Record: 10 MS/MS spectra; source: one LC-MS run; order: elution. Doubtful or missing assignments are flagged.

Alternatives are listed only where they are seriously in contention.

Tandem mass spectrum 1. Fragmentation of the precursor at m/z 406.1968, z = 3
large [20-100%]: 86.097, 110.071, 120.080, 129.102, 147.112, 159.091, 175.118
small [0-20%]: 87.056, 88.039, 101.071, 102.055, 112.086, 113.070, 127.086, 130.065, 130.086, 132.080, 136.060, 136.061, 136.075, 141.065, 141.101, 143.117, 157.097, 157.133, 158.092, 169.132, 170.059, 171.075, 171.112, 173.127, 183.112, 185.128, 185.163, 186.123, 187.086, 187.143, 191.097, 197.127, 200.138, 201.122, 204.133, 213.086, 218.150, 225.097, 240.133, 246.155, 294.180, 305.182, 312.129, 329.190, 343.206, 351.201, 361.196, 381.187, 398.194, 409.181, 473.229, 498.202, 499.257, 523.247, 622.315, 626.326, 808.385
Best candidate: PSSHWVGDGFK
P(correct): 99%
Protein's organism: Phaeodactylum tricornutum
What each peak is:
88.039: immonium D
110.071: immonium H
120.080: immonium F
129.102: y1-H2O
130.086: y1-NH3
147.112: y1
157.097: a2
159.091: immonium W
294.180: y2
312.129: SSH internal
351.201: y3
381.187: a4
409.181: b4
473.229: y8++
523.247: y5
622.315: y6
808.385: y7

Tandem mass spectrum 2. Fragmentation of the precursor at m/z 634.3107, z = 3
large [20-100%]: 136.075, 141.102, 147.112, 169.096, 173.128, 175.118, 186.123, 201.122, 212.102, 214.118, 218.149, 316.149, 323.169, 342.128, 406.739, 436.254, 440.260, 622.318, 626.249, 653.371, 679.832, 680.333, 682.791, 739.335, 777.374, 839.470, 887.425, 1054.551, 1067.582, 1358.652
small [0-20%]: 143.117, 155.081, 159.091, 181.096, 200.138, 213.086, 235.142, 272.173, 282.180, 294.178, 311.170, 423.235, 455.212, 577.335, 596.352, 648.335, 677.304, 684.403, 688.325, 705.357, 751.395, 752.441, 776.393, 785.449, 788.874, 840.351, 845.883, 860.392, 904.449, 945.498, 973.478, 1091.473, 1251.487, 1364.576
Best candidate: IPNVILC[Carbamidomethyl]GH[Carbamidomethyl]YEC[Carbamidomethyl]GGVR
P(correct): 75%
What each peak is:
136.075: immonium Y
175.118: y1
626.249: y10++
677.304: y6
682.791: y11++
739.335: y12++
788.874: y13++
840.351: y7
845.883: y14++
1091.473: y9
1251.487: y10
1364.576: y11

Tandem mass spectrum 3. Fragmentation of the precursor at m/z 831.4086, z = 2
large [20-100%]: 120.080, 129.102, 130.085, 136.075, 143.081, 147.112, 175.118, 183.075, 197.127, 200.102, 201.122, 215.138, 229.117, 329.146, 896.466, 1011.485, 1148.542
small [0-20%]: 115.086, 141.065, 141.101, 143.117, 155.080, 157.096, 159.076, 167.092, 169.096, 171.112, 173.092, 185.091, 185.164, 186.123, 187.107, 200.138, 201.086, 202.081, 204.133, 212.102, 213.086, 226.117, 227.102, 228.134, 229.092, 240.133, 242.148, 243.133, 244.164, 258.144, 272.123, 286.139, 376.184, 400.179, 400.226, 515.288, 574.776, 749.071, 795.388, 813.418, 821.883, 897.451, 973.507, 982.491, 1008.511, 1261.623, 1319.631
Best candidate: AQEALHDTFTFPGAR selected as M+1
P(correct): 99%
Protein's organism: Phaeodactylum tricornutum
What each peak is:
120.080: immonium F
175.118: y1
183.075: b2-NH3
200.102: b2
226.117: PGA internal
329.146: b3
400.179: b4
400.226: y4
574.776: y10++
795.388: y14++
896.466: y8
1011.485: y9
1148.542: y10
1261.623: y11

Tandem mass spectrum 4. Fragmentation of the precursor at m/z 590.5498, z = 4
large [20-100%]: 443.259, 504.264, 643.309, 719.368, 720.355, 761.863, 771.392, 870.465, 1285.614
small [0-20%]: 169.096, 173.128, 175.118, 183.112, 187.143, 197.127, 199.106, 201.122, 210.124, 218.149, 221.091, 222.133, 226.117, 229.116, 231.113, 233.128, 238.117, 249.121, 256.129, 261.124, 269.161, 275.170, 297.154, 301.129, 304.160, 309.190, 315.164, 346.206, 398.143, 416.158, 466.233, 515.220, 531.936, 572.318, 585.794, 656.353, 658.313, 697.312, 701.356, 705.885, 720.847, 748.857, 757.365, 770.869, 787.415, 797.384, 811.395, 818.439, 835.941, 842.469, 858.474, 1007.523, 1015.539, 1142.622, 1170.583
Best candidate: ARDSVEIVHYDPGTVEFPAGAK selected as M+1
P(correct): 99%
Protein's organism: Phaeodactylum tricornutum
What each peak is:
169.096: PA internal
201.122: y2-NH3
218.149: y2
222.133: y5++
226.117: PAG internal
229.116: VE internal
238.117: PGT-H2O internal
256.129: PGT internal
275.170: y3
297.154: PAGA internal
301.129: HY internal
346.206: y4
416.158: HYD internal
443.259: y5
504.264: b9++
515.220: VHYD internal
585.794: b10++
643.309: b11++
658.313: b6
701.356: y7-H2O
719.368: y7
761.863: b14-H2O++
770.869: b14++
771.392: b7
811.395: b15-H2O++
818.439: y8
842.469: a8
870.465: b8
1007.523: b9
1170.583: b10
1285.614: b11

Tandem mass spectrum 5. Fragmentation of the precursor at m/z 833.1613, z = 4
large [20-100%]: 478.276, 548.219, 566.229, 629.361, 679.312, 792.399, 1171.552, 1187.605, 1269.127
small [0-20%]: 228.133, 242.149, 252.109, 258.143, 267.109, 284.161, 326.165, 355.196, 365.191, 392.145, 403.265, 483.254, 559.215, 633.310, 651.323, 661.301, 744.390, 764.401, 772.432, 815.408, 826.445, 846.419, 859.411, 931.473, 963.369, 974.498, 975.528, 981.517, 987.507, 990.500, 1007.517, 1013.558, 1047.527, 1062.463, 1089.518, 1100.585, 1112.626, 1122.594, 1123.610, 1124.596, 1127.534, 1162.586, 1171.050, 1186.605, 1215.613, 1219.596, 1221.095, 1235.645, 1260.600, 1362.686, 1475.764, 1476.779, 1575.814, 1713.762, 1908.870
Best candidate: EHGGGQILPVSC[Carbamidomethyl]DFEQVLFDLKDDPEKQK selected as M+1
P(correct): 99%
Protein's organism: Phaeodactylum tricornutum
What each peak is:
228.133: QV internal
242.149: QI internal
252.109: HGG internal
258.143: y2-NH3
267.109: b2
284.161: PVS internal
355.196: PEK internal
392.145: DFE internal
403.265: y3
483.254: PEKQ internal
548.219: b6-H2O
559.215: PVSC[Carbamidomethyl]D internal
566.229: b6
629.361: y5
651.323: a7
661.301: b7-H2O
679.312: b7
744.390: y6
764.401: a8
792.399: b8
846.419: y21+++
859.411: y7
987.507: y8
1047.527: y17++
1100.585: y9
1127.534: y18++
1171.050: y19++
1171.552: b21++
1215.613: y10
1260.600: y21-NH3++
1269.127: y21++
1362.686: y11
1475.764: y12
1476.779: y12 isotope

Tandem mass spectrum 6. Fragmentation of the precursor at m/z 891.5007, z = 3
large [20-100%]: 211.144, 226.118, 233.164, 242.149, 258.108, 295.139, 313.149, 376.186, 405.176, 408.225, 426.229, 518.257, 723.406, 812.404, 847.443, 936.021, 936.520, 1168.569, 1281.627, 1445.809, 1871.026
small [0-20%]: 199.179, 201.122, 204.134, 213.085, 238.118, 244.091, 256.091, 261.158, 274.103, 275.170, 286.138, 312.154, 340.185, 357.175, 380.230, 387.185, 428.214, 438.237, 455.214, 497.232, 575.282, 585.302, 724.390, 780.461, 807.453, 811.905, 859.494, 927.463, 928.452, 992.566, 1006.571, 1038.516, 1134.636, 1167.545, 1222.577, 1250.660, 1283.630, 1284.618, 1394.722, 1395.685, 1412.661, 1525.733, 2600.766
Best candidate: FIDAAVAIPQSIPVDKFGTAAVTLAR selected as M+1
P(correct): 90%
Protein's organism: Phaeodactylum tricornutum
What each peak is:
233.164: a2
242.149: AAV internal
258.108: DAA internal
261.158: b2
295.139: PQS-H2O internal
312.154: PVD internal
313.149: PQS internal
357.175: DAAV internal
376.186: b3
518.257: b5
723.406: y14++
859.494: y9
936.021: y18++
936.520: y18++ isotope
992.566: y19++
1006.571: y10
1445.809: y14
1871.026: y18

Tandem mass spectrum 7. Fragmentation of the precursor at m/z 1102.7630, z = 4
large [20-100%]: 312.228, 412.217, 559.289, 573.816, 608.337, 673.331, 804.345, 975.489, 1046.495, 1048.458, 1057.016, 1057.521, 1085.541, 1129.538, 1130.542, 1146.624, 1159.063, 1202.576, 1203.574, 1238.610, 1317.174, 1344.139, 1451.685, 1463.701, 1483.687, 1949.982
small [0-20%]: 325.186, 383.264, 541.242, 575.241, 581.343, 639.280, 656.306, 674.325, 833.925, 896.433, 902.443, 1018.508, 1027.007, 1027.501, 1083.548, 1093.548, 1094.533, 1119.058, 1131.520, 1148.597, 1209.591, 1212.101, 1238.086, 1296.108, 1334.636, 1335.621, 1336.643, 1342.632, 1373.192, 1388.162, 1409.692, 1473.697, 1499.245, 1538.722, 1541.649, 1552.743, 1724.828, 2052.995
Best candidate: SPLNFNPFETWEGNSPDASGFYPGEGGYKDPIRGDVSFQK selected as M+1
P(correct): 85%
Protein's organism: Phaeodactylum tricornutum
What each peak is:
325.186: PLN internal
412.217: b4
559.289: b5
573.816: y10++
575.241: PDASGF internal
608.337: y5
656.306: b6-NH3
673.331: b6
833.925: y15++
896.433: y25+++
975.489: y18++
1046.495: b9
1057.016: y19++
1057.521: y19++ isotope
1129.538: b10-H2O
1130.542: y20++
1146.624: y10
1159.063: y21++
1202.576: y22++
1238.086: y23++
1335.621: y25-NH3++
1344.139: y25++
1949.982: y18

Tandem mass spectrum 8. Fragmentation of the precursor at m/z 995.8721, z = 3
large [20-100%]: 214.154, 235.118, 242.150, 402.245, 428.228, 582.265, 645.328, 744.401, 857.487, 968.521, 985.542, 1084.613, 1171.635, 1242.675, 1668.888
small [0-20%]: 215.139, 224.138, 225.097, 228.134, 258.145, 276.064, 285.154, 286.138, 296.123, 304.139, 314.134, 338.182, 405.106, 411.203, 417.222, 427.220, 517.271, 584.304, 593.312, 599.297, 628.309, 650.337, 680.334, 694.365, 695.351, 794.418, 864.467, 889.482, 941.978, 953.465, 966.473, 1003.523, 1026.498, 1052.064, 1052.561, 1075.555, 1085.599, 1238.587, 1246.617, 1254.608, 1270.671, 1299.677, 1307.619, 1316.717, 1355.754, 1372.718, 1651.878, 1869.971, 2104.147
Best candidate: QLWNGIVAPHSIPSELASVQLVQDLNR selected as M+1
P(correct): 99%
Protein's organism: Phaeodactylum tricornutum
What each peak is:
214.154: a2
224.138: b2-H2O
225.097: HS internal
228.134: VQ internal
235.118: PH internal
242.150: b2
258.145: ASV internal
285.154: NGI internal
296.123: PSE-H2O internal
314.134: PSE internal
338.182: HSI internal
402.245: y3
411.203: b3-NH3
427.220: IPSE internal
428.228: b3
517.271: y4
582.265: b5-NH3
593.312: b11-H2O++
599.297: b5
628.309: y5-NH3
645.328: y5
650.337: b12-NH3++
694.365: b6-H2O
695.351: b6-NH3
744.401: y6
794.418: b7-NH3
857.487: y7
864.467: b8-H2O
941.978: b18-H2O++
968.521: y8-NH3
985.542: y8
1003.523: y18++
1052.064: y19++
1052.561: y19++ isotope
1084.613: y9
1171.635: y10
1242.675: y11
1270.671: y24-NH3++
1299.677: b12-NH3
1316.717: b12
1355.754: y12
1651.878: y15-NH3
1668.888: y15

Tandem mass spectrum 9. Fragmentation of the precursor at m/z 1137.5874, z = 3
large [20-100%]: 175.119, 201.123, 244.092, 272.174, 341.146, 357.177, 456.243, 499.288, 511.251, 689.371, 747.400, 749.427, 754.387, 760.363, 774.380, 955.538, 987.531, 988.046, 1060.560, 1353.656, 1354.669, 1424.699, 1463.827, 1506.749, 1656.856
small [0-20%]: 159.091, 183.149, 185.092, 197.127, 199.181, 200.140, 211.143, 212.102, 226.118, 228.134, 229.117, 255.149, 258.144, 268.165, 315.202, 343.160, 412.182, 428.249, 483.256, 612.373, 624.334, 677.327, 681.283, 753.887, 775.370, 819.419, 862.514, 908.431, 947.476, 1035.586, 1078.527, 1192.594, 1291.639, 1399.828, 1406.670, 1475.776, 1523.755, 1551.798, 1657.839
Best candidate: DH[Carbamidomethyl]GSVQINVANVDPVTGVATGDATPYALVGFLR
P(correct): 15%
Next best: [Carbamidomethyl]-DHGSVQINVANVDPVTGVATGDATPYALVGFLR - 5%; D[Carbamidomethyl]HGSVQINVANVDPVTGVATGDATPYALVGFLR - 5%
Too few site-determining ions to place the modification firmly.
What each peak is under the best match:
175.119: y1
341.146: b6++
681.283: b6
908.431: b8
1035.586: y9
1060.560: y21++
1078.527: b10
1291.639: b12
1406.670: b13
1551.798: y15

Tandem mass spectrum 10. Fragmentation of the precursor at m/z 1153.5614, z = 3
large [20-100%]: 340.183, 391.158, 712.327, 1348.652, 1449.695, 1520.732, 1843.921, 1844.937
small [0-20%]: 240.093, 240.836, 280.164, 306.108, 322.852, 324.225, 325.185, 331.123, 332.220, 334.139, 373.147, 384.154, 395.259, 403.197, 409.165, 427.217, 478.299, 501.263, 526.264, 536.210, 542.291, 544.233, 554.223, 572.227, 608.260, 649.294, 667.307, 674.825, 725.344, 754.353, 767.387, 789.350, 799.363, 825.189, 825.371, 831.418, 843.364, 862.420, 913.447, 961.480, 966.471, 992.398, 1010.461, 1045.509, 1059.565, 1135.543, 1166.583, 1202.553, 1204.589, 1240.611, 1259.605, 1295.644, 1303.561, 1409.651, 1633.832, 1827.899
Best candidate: STYGYLSPELWADMPLLATPYQEHTDFLAK selected as M+1
P(correct): 90%
Protein's organism: Phaeodactylum tricornutum
What each peak is:
324.225: PLL internal
334.139: b3-H2O
340.183: PEL internal
373.147: WAD internal
384.154: YGY internal
391.158: b4-H2O
395.259: PLLA internal
409.165: b4
427.217: LSPE internal
478.299: y4
526.264: PELW internal
544.233: a5
554.223: b5-H2O
572.227: b5
667.307: b6-H2O
674.825: y11++
712.327: PELWAD internal
725.344: y12++
754.353: b7-H2O
831.418: y7
1045.509: y18++
1348.652: y11
1449.695: y12
1520.732: y13
1633.832: y14
1843.921: y16
1844.937: y16 isotope

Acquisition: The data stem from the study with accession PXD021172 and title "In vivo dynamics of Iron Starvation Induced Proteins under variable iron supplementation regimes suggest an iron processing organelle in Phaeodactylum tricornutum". Species sampled: Phaeodactylum tricornutum. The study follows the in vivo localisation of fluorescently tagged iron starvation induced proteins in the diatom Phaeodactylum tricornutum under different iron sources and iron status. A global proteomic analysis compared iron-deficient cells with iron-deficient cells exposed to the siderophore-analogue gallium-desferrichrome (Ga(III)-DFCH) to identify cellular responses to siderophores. Conditions of this sample: material: cells. Proteins were subjected to digestion with trypsin. The measurements were made on Q Exactive Plus.